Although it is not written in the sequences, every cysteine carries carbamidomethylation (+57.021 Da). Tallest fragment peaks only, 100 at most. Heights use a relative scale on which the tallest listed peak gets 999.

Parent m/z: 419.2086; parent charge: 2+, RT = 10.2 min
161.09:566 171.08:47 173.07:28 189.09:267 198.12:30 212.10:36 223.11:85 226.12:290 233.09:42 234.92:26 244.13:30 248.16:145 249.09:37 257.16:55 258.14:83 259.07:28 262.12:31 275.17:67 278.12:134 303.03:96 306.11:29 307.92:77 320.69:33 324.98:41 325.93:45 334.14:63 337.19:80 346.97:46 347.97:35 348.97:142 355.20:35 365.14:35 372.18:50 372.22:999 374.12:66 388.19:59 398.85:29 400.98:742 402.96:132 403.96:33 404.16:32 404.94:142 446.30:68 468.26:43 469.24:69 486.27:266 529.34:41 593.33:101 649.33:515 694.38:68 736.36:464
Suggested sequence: TSYNPQK, 99%
Chemical formula: C36H56N10O13
Monoisotopic mass: 836.4028 Da
Bond coverage: 5 of 6
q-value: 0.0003
Neutral mass: 836.403 Da
Order not shown by the fragments: Q6-K7
Annotated peaks:
y3	372.22
a2	161.09
y5	649.33
y6	736.36
internal PQ	226.12
b2	189.09
y4	486.27
internal YN	278.12
y2-NH3	258.14
y4-NH3	469.24
y2	275.17
b3-H2O	334.14
y2-H2O	257.16
b2-H2O	171.08
y4-H2O	468.26
internal NP	212.10
y3-NH3	355.20
internal PQ-CO	198.12

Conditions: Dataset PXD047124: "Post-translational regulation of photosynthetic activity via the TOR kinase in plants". The sample derives from Nicotiana benthamiana. Conditions of this sample: material: leaf; treatment: biotin labelling; time: 30 min; extract: streptavidin enrichment of biotinylated proteins. Proteolysis: trypsin. Tandem mass spectra were obtained on Q Exactive by means of HCD fragmentation.